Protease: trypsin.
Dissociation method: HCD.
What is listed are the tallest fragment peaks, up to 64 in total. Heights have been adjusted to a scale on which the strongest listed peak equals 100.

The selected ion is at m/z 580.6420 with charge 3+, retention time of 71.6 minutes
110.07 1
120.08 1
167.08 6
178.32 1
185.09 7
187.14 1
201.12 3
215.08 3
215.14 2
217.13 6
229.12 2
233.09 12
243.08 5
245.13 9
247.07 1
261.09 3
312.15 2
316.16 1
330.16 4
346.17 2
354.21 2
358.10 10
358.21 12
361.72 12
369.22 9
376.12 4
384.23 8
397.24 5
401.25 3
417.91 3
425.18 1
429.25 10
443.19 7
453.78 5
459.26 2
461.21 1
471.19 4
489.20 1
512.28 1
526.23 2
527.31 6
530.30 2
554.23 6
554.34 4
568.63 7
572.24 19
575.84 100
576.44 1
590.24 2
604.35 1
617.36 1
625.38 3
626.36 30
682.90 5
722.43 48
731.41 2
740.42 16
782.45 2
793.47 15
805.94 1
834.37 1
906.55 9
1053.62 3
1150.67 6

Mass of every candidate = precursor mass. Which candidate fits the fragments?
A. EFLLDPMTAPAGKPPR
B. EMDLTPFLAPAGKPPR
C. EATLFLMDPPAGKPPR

(B)
Matched b and y ions stand at 8 for A, 22 for B and 6 for C.

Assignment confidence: 0.99
Fragment annotation: {"y3+": 369.22, "y5+": 554.34, "y6+": 625.38, "y7+": 722.43, "y7++": 361.72, "y8+": 793.47, "y8++": 397.24, "y9+": 906.55, "y9++": 453.78, "y10+": 1053.62, "y10++": 527.31, "y11+": 1150.67, "y11++": 575.84, "y12++": 626.36, "y13++": 682.90, "y14++": 740.42, "y15++": 805.94, "b2+": 261.09, "b3+": 376.12, "b4+": 489.20, "b5+": 590.24, "b7+": 834.37, "y12-H2O++": 617.36, "y14-H2O++": 731.41, "b2-H2O+": 243.08, "b3-H2O+": 358.10, "b4-H2O+": 471.19, "b5-H2O+": 572.24, "a2+": 233.09, "a4+": 461.21, "int LT-CO": 187.14, "int DL-CO": 201.12, "int LT": 215.14, "int PF-CO": 217.13, "int DL": 229.12, "int PF": 245.13, "int MD": 247.07, "int DLT-H2O": 312.15, "int DLT": 330.16, "int TPF": 346.17, "int PAGK": 354.21, "int PFL": 358.21, "int PFLA": 429.25, "int LTPF": 459.26, "imm F": 120.08}